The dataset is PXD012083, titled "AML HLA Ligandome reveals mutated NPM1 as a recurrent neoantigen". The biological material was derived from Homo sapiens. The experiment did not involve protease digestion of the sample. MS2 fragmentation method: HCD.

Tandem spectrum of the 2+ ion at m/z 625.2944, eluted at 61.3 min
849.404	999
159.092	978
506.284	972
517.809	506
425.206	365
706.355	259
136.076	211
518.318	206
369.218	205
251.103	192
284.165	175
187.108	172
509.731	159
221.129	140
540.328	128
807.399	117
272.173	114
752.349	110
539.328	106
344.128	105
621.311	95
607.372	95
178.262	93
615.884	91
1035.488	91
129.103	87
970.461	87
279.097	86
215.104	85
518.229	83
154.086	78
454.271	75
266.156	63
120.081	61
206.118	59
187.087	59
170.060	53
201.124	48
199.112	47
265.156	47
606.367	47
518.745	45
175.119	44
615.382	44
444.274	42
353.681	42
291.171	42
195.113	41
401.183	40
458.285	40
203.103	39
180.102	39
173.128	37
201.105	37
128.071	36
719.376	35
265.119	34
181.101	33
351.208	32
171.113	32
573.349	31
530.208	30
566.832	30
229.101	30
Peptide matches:
1. DVWPMDPHPR | very high
Elemental formula: C56H80N16O15S | Theoretical neutral mass: 1248.5710 Da | Protein: HCLS1-associated protein X-1 (HAX1, O00165) | Protein's organism: Homo sapiens | Precursor neutral mass: 1248.574 Da
Assigned peaks:
* 159.09 = imm(W)
* 175.12 = y1
* 187.11 = a2
* 201.11 = int(PM-28)
* 215.10 = b2
* 229.10 = int(PM)
* 272.17 = y2
* 344.13 = int(PMD)
* 401.18 = b3
* 425.21 = y7^2
* 506.28 = y4
* 509.73 = y8-17^2
* 530.21 = int(WPMD)
* 621.31 = y5
* 752.35 = y6
* 849.40 = y7
* 1035.49 = y8